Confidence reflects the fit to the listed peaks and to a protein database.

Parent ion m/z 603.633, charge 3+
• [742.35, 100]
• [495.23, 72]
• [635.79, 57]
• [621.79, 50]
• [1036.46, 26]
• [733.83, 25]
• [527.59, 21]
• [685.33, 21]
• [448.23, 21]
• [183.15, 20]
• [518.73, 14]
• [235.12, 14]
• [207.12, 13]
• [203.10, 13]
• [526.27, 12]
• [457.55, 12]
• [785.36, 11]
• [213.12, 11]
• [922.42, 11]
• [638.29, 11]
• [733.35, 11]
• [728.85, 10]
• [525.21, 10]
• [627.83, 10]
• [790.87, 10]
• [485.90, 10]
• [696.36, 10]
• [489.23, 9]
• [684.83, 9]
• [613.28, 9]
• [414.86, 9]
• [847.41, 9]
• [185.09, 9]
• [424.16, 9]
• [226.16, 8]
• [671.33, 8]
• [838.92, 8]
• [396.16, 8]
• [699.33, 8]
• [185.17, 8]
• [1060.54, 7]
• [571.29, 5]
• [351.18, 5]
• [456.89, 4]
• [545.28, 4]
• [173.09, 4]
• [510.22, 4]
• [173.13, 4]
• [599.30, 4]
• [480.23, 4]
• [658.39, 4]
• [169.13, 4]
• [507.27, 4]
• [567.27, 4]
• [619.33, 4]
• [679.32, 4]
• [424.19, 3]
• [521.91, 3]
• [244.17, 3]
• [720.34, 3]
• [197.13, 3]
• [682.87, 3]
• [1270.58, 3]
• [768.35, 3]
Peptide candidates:
1. DGNHTLFHNPHVNPLP (prob. 99%)
Mods: none | Molecular formula: C81H117N25O23 | Theoretical neutral mass: 1807.8754 Da | Backbone bonds with an ion: 12 of 15
Marked peaks: 424.16 is b4, 525.21 is b5, 638.29 is b6, 785.36 is b7, 922.42 is b8, 1036.46 is b9, 518.73 is b9(2+), 567.27 is b10(2+), 1270.58 is b11, 635.79 is b11(2+), 685.33 is b12(2+), 742.35 is b13(2+), 790.87 is b14(2+), 847.41 is b15(2+), 838.92 is y15-17(2+), 510.22 is b9-17(2+), 733.35 is b13-18(2+), 733.83 is b13-17(2+), 396.16 is a4, 207.12 is PH-28 internal, 235.12 is PH internal, 351.18 is HVN internal, 448.23 is NPHV internal, 545.28 is PHVNP internal

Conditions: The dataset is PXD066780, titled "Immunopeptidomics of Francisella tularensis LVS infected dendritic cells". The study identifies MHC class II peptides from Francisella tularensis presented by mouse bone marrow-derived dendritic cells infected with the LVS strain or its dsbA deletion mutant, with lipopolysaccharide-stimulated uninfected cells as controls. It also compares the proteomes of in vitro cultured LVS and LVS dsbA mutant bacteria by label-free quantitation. Data were acquired on peptides that had not been treated with a protease. Instrument | Q Exactive.